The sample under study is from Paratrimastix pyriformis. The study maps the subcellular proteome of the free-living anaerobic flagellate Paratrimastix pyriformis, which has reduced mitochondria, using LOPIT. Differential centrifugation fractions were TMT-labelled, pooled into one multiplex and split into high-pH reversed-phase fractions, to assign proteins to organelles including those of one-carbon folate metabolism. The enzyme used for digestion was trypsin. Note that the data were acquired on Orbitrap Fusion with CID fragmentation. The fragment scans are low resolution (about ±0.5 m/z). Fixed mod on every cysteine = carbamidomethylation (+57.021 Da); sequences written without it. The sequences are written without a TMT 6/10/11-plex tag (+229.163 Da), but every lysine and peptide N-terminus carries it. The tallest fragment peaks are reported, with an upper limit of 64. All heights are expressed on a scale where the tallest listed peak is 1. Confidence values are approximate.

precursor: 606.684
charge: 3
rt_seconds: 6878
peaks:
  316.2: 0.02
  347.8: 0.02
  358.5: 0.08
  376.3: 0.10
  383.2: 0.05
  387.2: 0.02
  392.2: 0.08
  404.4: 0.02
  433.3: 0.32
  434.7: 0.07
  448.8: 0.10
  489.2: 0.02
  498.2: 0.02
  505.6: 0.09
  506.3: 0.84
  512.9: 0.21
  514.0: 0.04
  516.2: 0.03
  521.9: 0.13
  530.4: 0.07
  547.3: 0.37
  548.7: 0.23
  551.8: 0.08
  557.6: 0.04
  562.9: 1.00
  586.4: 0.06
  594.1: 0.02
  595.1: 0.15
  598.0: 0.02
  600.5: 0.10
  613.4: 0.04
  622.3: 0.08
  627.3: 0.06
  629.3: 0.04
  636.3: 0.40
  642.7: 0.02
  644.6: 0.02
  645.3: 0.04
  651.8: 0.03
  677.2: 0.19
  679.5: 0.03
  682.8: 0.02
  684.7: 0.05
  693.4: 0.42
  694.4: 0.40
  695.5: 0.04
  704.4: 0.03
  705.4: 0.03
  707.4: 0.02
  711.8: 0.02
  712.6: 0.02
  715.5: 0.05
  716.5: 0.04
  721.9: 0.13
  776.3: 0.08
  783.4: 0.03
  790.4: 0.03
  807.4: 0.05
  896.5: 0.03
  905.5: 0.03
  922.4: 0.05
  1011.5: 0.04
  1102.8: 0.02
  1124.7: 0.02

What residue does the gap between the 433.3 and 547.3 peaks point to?
The separation is 114.0, consistent with asparagine (N) at residue mass 114.0.

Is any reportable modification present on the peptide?
None to report.

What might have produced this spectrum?
- MHITAIDIFNGK (prob. 0.99)

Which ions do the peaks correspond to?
{"y1": 376.3, "y2": 433.3, "y3": 547.3, "y5": 807.4, "y6": 922.4, "b2": 498.2, "b5": 783.4, "b6": 896.5, "b6(2+)": 448.8, "b7": 1011.5, "b7(2+)": 506.3, "b8": 1124.7, "b8(2+)": 562.9, "b9(2+)": 636.3, "b10(2+)": 693.4, "b11(2+)": 721.9, "y3-17": 530.4}

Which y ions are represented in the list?
y1, y2, y3, y5 and y6.